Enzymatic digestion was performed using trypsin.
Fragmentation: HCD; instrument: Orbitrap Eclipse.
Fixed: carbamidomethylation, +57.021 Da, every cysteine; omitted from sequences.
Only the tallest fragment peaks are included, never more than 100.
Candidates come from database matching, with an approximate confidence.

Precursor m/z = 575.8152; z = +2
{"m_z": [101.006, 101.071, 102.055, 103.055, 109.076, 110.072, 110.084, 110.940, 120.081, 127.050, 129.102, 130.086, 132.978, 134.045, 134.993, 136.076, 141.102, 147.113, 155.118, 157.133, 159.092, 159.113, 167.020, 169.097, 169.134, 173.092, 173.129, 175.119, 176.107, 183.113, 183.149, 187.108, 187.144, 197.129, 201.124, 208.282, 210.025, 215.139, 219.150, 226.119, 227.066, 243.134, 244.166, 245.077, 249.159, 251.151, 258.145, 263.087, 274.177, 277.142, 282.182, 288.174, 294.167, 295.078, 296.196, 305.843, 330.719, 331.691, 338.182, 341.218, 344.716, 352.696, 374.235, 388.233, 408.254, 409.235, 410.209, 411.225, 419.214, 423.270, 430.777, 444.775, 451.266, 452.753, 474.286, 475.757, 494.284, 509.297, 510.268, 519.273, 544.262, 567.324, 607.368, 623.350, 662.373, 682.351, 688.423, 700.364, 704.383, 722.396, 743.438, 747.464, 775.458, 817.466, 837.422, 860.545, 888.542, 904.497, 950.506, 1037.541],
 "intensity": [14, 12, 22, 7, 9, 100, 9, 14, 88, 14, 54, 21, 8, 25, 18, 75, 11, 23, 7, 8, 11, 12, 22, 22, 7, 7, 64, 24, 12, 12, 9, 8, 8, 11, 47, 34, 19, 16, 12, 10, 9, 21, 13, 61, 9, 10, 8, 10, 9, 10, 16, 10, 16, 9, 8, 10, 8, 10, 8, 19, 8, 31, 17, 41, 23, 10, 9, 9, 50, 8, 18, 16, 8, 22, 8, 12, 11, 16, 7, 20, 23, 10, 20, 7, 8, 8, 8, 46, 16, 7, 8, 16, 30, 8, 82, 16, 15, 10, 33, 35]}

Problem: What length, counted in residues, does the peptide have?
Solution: Residue count: 10.

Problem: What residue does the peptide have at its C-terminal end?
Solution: D, that is, aspartate.

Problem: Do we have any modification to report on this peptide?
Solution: The answer is no.

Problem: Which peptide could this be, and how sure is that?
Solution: LSLHRPALED - 0.99

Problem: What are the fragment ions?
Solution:
mz,ion
102.055,immonium E
110.072,immonium H
134.045,y1
141.102,internal-PA-28
169.097,internal-PA
173.129,a2
183.113,b2-18
201.124,b2
215.139,internal-LE-28
243.134,internal-LE
245.077,y2-18
251.151,internal-LH
263.087,y2
282.182,internal-PAL
294.167,internal-HR
296.196,b3-18
338.182,internal-SLH
388.233,b7^2
410.209,y7-18^2
411.225,internal-PALE
419.214,y7^2
423.270,a4
444.775,b8^2
451.266,b4
475.757,y8^2
494.284,internal-SLHR
509.297,b9^2
510.268,y9-18^2
519.273,y9^2
544.262,y5
607.368,b5
682.351,y6-18
700.364,y6
747.464,a7
775.458,b7
837.422,y7
860.545,a8
888.542,b8
950.506,y8
1037.541,y9

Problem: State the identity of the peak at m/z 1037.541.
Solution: At m/z 1037.541 the ion is y9, which denotes the last 9 residues (SLHRPALED), charge 1+.